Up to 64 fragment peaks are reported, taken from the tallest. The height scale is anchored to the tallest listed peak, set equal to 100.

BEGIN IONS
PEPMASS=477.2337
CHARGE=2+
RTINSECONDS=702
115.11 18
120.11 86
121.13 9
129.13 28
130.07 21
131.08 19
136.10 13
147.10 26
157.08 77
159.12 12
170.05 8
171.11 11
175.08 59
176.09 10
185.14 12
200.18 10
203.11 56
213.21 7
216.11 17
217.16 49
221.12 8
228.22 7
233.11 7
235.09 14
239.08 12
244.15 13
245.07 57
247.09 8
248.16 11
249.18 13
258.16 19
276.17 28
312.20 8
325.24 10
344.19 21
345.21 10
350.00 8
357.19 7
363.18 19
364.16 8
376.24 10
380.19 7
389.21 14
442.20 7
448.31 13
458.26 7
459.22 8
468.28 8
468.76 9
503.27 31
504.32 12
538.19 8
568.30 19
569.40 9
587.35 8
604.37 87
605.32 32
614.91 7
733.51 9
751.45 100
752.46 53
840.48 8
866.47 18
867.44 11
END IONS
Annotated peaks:
147.10 y1+ +K
276.17 y2+ +E
389.21 y3+ +I
503.27 y4+ +N
604.37 y5+ +T
751.45 y6+ +F
376.24 y6++
866.47 y7+ +D
203.11 b2+ +SD
129.13 y1-H2O+
258.16 y2-H2O+
587.35 y5-NH3+
185.14 b2-H2O+
175.08 a2+
468.28 precursor-H2O++
120.11 imm F
504.32 y4+ iso1
605.32 y5+ iso1
752.46 y6+ iso1
867.44 y7+ iso1
ID: SDFTNIEK
Confidence in the match: almost certain, 99%
Modifications: none
Chemical formula: C41H64N10O16
Precursor error: +2.8 ppm
Explained intensity: 52%
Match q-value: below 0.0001
Protein match: UDP-glucose/GDP-mannose dehydrogenase (Nmar_0094, A9A133)
Position in protein: 352-359
Organism: Nitrosopumilus maritimus
Observed mass: 952.453 Da

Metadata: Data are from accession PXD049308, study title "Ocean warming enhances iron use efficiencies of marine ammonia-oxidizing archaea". Sample: Nitrosopumilus maritimus SCM1. The sample: strain: SCM1; material: whole cells; medium: trace metal clean medium with 1 mM ammonia. Digestion enzyme: trypsin. Mass spectrometer: Orbitrap Fusion. Low-resolution MS/MS; allow 0.5 m/z on fragment masses.